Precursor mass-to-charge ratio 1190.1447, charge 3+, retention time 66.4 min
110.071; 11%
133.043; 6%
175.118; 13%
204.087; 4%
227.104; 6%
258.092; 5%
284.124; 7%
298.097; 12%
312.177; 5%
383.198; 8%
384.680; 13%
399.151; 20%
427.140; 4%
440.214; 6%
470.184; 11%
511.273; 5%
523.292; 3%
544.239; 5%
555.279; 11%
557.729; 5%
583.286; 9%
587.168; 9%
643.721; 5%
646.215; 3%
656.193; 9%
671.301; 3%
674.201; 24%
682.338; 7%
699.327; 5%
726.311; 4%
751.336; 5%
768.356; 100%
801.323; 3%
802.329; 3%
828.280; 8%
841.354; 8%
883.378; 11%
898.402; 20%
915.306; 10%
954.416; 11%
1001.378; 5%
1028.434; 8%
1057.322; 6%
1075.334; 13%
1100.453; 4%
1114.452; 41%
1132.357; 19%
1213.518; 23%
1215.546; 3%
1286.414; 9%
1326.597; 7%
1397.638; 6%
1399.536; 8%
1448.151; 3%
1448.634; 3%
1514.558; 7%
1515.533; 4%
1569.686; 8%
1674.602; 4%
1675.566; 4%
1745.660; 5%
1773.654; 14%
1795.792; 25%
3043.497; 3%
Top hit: HC(cam)EC(cam)SPGSC(cam)GPGLDC(cam)VPEGDALVC(cam)ADPC(cam)QAHR, secure
Elemental formula: C140H218N46O52S6 | Error: -0.8 ppm | Cleavages seen: 25 of 31 | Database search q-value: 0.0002 | Neutral mass: 3567.412 Da
Explained peaks: imm. H 110.071, imm. C(cam) 133.043, y1 175.118, int(PE) 227.104, int(PC(cam)) 258.092, int(PEG) 284.124, b2 298.097, y2 312.177, y6^2 384.680, a3 399.151, b3 427.140, int(PEGDA) 470.184, y4 511.273, y9^2 557.729, b4 587.168, b12^2 643.721, b5-18 656.193, y5 671.301, b5 674.201, y12^2 699.327, y6-17 751.336, y6 768.356, b7 828.280, y15-17^2 841.354, y7 883.378, y16^2 898.402, b8 915.306, y8 954.416, b9-18 1057.322, b9 1075.334, y9 1114.452, b10 1132.357, y10 1213.518, b12 1286.414, y11 1326.597, y12 1397.638, b13 1399.536, b14 1514.558, y14 1569.686, b15 1674.602, b16 1773.654, y16 1795.792

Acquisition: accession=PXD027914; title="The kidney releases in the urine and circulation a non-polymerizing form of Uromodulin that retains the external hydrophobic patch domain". Source organism: Homo sapiens. The sample: material: urine; method: Orbitrap Exploris 480, FAIMS 3 compensation voltages, 180 min gradient. Digestion was done with trypsin. How were the ions fragmented? By HCD.